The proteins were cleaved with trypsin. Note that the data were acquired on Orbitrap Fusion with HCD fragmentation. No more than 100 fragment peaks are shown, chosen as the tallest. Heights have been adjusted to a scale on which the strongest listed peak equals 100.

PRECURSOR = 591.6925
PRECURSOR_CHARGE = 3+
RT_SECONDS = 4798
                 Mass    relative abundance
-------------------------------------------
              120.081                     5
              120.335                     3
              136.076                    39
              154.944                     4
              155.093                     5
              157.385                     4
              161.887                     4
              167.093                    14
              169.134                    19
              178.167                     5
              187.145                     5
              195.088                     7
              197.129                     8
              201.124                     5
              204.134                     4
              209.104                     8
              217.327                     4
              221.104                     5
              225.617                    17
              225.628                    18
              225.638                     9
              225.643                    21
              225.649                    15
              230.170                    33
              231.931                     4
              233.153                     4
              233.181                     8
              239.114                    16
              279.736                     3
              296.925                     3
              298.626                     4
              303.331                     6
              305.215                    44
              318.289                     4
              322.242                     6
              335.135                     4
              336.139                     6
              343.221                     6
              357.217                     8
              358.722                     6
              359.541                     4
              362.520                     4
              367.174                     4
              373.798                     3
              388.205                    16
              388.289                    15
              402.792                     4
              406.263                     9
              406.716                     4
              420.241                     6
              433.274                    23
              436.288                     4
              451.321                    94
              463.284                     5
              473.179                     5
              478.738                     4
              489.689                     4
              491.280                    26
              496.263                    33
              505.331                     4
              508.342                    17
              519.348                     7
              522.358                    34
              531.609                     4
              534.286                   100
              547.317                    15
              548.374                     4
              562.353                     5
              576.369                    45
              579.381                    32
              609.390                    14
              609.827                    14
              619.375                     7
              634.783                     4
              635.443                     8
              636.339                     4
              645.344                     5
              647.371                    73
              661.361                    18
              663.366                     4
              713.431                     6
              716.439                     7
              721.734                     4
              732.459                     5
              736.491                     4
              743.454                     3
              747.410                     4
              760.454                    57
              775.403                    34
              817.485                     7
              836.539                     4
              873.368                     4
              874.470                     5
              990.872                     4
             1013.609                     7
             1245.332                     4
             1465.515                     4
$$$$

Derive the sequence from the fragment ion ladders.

The precursor, m/z 591.6925 with charge state 3+, has neutral mass 1772.056 Da.

The y ladder begins at 19.018 (water plus a proton) and is read from the C-terminus:
y1 451.321: +432.303 = K(+304.21)
y2 579.381: +128.060 = Q
y3 716.439: +137.058 = H
y4 817.485: +101.046 = T
y6 1013.609: +196.124 = perhaps P + V (order unknown)
Whole peptide (MH+) minus the last y ion: 759.45 = a gap, not read here

b ladder (N-terminus first), start = proton (1.007):
b2 534.286: +533.279 = perhaps D + N, after taking off the terminal +304.21 (order unknown)
b3 647.371: +113.085 = L/I
b4 760.454: +113.083 = L/I

These singly charged ions give only part of the sequence: {533.279}LL{196.124}THQK[TMTpro]. L stands for leucine or isoleucine, which have the same mass.

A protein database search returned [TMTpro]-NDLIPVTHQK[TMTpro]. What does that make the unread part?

533.279: [TMTpro]-ND, 533.277 by calculation
196.124: PV, 196.121 by calculation
Total: 1772.044 Da calculated, 1772.056 Da from the precursor.

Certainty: 98%
Interpreted peaks:
305.215,cleaved tag
358.722,y3(2+)
367.174,internal THQ
451.321,y1
534.286,b2
562.353,y2-NH3
579.381,y2
619.375,a3
647.371,b3
716.439,y3
732.459,a4
760.454,b4
817.485,y4
1013.609,y6